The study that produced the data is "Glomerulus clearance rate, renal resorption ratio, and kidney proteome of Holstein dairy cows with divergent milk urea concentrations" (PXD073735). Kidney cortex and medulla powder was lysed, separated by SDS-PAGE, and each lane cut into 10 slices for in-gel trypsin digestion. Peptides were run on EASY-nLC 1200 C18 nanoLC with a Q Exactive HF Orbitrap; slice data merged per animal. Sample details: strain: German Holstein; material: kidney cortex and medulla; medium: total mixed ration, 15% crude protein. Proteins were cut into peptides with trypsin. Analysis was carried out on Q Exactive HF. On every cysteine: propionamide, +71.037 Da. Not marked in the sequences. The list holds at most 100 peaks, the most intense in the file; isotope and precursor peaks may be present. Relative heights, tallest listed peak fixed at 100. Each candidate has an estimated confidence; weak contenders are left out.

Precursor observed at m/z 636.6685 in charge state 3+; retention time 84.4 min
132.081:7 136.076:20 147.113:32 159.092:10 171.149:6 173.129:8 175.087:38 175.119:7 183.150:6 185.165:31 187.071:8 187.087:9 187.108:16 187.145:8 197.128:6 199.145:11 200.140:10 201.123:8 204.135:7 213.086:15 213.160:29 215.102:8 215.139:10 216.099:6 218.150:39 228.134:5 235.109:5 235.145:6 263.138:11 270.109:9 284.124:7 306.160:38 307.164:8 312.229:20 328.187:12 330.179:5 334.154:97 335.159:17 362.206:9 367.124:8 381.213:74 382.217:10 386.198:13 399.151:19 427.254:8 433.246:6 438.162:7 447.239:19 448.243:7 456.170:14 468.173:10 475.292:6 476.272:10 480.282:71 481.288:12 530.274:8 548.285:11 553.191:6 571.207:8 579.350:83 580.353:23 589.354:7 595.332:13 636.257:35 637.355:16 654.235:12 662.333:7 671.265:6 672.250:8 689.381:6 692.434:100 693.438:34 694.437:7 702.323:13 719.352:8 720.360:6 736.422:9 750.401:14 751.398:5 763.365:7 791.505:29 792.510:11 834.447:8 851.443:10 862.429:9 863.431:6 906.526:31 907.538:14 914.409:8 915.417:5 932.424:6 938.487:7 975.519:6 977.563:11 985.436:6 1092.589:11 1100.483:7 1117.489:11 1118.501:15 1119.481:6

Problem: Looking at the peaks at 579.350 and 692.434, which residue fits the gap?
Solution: The gap equals 113.084 and corresponds to leucine or isoleucine (L/I), which has a residue mass of 113.084.

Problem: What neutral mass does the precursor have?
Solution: First m/z − 1.00728, then × 3: 1906.984 Da.

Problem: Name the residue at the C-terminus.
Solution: The residue is lysine (K).

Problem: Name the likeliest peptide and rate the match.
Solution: FWITNGPDADVLVVYAK [99%]

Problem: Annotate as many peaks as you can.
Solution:
  692.434 y6+
  334.154 b2+
  579.350 y5+
  381.213 y3+
  480.282 y4+
  218.150 y2+
  306.160 a2+
  693.438 y6+ isotope
  147.113 y1+
  185.165 internal VL-CO
  906.526 y8+
  213.160 internal VL
  791.505 y7+
  580.353 y5+ isotope
  312.229 internal VLV
  136.076 immonium Y
  447.239 b3+
  399.151 internal PDAD
  335.159 b2+ isotope
  187.108 internal DV-CO
  213.086 internal PD
  1118.501 b10+ isotope
  702.323 b6-NH3+
  595.332 y11++
  481.288 y4+ isotope
  328.187 internal DVL
  1117.489 b10+
  792.510 y7+ isotope
  199.145 internal VV
  263.138 internal VY
  1092.589 y10+
  548.285 b4+
  977.563 y9+
  215.139 internal IT
  382.217 y3+ isotope
  200.140 y2-H2O+
  159.092 immonium W
  362.206 internal VVY
  270.109 internal GPD
  201.123 y2-NH3+
  187.071 internal DA
  530.274 b4-H2O+
  719.352 b6+
  307.164 a2+ isotope
  914.409 b8-NH3+
  187.145 internal IT-CO
  215.102 internal DV
  427.254 internal DVLV
  284.124 internal PDA
  448.243 b3+ isotope
  662.333 b5+
  1100.483 b10-NH3+
  694.437 y6+ 2nd isotope
  985.436 b9-NH3+
  216.099 internal TN
  197.128 internal IT-H2O
  171.149 internal VV-CO
  475.292 internal LVVY
  235.145 internal VY-CO
  720.360 b6+ isotope
  433.246 internal VVYA
  235.109 internal YA
  915.417 b8-NH3+ isotope
Probable co-eluting peptide: LNEHFLNTSDFLDTIK (3+), giving b2+ 228.134, y4+ 476.272, y5+ 589.354, y6+ 736.422, y8+ 938.487